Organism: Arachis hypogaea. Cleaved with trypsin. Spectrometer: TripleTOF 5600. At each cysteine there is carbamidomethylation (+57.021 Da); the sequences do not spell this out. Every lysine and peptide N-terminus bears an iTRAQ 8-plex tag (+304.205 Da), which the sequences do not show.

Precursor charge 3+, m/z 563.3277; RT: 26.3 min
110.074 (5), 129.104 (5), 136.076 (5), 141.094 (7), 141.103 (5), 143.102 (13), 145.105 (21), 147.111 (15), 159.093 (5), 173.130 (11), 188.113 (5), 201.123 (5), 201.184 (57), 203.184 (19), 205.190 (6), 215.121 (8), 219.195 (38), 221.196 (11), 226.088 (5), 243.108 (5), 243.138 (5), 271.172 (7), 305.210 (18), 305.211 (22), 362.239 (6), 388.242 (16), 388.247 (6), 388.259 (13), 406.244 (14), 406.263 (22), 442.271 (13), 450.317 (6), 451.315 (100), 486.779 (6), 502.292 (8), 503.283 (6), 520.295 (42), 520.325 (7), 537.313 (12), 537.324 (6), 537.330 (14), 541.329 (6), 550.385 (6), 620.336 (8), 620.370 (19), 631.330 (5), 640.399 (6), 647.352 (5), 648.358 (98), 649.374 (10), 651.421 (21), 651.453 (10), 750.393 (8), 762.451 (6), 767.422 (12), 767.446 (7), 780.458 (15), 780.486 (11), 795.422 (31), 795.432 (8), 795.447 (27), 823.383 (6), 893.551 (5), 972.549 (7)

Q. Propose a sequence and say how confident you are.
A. TNQFLESLK
Assignment confidence: very high

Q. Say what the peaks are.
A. 305.210 whole tag, 406.263 b1, 451.315 y1, 502.292 b2-18, 503.283 b2-17, 520.295 b2, 620.370 a3, 631.330 b3-17, 648.358 b3, 651.421 y3, 762.451 y4-18, 780.486 y4, 795.432 b4, 893.551 y5

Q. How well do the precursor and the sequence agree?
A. From the calculated m/z, 563.3328, an error of -9.1 ppm follows.